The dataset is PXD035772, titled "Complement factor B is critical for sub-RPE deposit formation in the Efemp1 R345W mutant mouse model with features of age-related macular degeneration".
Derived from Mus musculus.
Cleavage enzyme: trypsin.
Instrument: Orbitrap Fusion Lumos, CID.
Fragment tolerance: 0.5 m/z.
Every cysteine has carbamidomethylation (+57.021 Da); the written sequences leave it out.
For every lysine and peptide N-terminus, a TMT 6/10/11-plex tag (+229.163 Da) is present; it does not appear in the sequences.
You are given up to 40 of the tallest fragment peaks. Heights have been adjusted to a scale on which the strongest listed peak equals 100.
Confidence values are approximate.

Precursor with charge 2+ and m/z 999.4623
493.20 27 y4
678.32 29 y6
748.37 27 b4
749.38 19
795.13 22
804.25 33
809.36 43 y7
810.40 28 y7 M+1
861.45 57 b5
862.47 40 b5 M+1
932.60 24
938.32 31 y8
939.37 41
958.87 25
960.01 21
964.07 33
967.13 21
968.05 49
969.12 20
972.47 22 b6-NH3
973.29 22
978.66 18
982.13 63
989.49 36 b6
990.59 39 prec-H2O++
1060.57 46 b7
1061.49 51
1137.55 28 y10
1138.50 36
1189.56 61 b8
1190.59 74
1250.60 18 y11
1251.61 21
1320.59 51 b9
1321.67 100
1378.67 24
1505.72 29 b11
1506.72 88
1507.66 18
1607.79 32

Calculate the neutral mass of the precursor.
1996.910 Da, obtained as 2 × (m/z − 1.00728).

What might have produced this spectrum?
EEM(ox)ILQAEMGQTCNV
Estimated probability: 0.99

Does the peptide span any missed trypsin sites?
No missed sites.